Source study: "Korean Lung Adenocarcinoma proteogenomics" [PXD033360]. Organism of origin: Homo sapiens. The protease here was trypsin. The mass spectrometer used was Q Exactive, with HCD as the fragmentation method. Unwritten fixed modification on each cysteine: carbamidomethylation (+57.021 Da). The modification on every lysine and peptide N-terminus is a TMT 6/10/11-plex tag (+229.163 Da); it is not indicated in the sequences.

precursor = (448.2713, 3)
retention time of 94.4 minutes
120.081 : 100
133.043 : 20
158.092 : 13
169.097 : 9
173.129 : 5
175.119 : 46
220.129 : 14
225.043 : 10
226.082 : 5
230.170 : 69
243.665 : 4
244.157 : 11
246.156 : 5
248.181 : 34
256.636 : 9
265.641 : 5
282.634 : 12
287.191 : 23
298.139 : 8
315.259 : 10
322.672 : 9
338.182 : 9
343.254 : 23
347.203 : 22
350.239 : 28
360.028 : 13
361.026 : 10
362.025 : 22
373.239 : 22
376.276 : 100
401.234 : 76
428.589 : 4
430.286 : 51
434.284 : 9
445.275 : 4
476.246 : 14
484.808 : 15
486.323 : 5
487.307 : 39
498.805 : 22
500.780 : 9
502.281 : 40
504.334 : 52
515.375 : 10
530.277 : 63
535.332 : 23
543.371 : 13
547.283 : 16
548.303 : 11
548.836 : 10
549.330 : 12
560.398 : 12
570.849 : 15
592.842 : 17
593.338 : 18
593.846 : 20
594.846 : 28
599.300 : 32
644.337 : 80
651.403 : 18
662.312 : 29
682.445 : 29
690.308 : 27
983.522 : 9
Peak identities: 158.092 y1-NH3 | 175.119 y1 | 230.170 tag ion | 246.156 y2 | 298.139 internal PAE | 315.259 a1 | 322.672 y6²⁺ | 343.254 b1 | 347.203 y3 | 350.239 b4²⁺ | 430.286 b2 | 434.284 b6²⁺ | 476.246 y4 | 498.805 b7²⁺ | 500.780 y9²⁺ | 515.375 a3 | 543.371 b3 | 547.283 y5 | 549.330 b8²⁺ | 644.337 y6 | 682.445 b4-NH3 | 983.522 y9-NH3
Call: LSLRPAETAR (confidence 99%)
Modifications: only the fixed ones
Formula: C55[13C]4H104N17[15N]O17
Precursor mass error: -0.8 ppm
Source protein: Mitochondrial dynamics protein MIEF1 (MIEF1, Q9NQG6)
Taxon: Homo sapiens
Measured neutral mass: 1341.792 Da
Order taken from the database: none